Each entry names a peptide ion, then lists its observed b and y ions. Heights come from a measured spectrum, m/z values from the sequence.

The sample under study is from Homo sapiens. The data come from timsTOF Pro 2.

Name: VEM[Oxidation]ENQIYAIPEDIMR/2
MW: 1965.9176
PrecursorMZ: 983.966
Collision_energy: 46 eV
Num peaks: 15
419.243 33 y3
534.270 25 y4
619.239 35 b5
663.313 10 y5
747.298 26 b6
760.366 100 y6
860.382 26 b7
873.450 14 y7
944.487 23 y8
1023.445 20 b8
1094.482 25 b9
1107.550 45 y9
1207.566 32 b10
1220.634 9 y10
1462.736 9 y12

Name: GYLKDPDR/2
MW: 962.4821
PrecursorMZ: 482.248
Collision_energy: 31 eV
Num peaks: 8
221.092 72 b2
387.199 100 y3
462.271 33 b4
502.226 49 y4
577.298 52 b5
630.321 86 y5
743.405 52 y6
906.468 43 y7

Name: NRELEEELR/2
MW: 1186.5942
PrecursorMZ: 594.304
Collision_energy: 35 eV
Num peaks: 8
288.203 100 y2
546.288 70 y4
642.321 86 b5
771.363 48 b6
788.415 69 y6
900.406 80 b7
917.457 67 y7
1013.490 34 b8

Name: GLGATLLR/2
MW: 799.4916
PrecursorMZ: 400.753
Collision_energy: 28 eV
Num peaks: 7
228.134 20 b3
288.203 18 y2
400.219 9 b5
401.287 7 y3
502.335 37 y4
573.372 28 y5
630.393 100 y6

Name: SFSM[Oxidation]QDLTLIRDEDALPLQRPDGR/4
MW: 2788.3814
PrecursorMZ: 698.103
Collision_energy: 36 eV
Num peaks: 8
232.140 57 y2
322.140 74 b3
469.175 90 b4
561.823 59 y10²⁺
597.234 29 b5
619.336 100 y11²⁺
712.261 55 b6
938.517 32 y8

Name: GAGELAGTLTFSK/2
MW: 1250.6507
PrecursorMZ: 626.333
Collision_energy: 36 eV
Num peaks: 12
315.130 100 b4
381.213 56 y3
428.214 48 b5
482.261 72 y4
595.345 33 y5
657.320 71 b8
696.393 31 y6
753.414 41 y7
824.451 52 y8
937.535 46 y9
1066.578 90 y10
1123.599 40 y11

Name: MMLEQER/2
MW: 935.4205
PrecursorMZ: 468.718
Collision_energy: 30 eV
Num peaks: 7
263.088 18 b2
304.162 27 y2
432.220 25 y3
561.263 35 y4
674.347 100 y5
762.316 22 b6
805.387 23 y6

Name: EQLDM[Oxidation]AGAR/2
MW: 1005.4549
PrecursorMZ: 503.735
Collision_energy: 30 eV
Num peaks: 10
258.108 86 b2
303.178 83 y3
371.193 45 b3
374.215 62 y4
486.219 43 b4
521.250 50 y5
636.277 75 y6
749.361 100 y7
832.351 23 b8
877.420 49 y8